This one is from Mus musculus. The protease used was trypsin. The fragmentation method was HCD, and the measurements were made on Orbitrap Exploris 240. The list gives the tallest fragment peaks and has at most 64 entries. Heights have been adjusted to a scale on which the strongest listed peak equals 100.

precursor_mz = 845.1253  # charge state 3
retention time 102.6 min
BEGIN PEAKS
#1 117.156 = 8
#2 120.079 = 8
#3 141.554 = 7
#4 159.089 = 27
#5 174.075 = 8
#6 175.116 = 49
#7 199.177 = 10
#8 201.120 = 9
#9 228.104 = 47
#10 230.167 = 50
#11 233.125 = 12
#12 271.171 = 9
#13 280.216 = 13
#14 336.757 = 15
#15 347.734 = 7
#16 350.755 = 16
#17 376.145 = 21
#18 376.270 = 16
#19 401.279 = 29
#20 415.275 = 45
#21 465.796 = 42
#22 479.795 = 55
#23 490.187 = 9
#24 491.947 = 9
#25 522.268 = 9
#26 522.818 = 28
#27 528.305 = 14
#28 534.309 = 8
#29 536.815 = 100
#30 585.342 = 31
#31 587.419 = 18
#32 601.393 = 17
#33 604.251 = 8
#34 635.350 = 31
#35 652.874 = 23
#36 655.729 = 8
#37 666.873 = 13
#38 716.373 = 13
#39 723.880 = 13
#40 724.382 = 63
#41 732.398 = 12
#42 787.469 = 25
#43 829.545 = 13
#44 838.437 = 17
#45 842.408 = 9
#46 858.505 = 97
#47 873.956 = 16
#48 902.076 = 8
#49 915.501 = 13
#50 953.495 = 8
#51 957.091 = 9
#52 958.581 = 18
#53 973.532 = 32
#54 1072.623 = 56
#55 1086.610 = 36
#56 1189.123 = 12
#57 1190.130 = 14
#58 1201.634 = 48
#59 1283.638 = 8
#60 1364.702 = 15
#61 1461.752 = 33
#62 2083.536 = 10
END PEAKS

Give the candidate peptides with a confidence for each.
1. [TMT6plex]-K[TMT6plex]LEENPYDLDAWSILIR: high

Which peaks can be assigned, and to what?
175.12  y_1
401.28  y_3
601.39  y_5
787.47  y_6
858.51  y_7
973.53  y_8
1086.61  y_9
1201.63  y_10
1364.70  y_11
1461.75  y_12
587.42  b_1
350.76  b_2^2
829.55  b_3
415.28  b_3^2
958.58  b_4
479.80  b_4^2
1072.62  b_5
536.82  b_5^2
585.34  b_6^2
666.87  b_7^2
724.38  b_8^2
838.44  b_10^2
873.96  b_11^2
271.17  y_2-NH3
528.31  b_5-NH3^2
201.12  internal SI
376.15  internal PYD
490.19  internal NPYD
604.25  internal PYDLD
159.09  immonium W
230.17  cleaved tag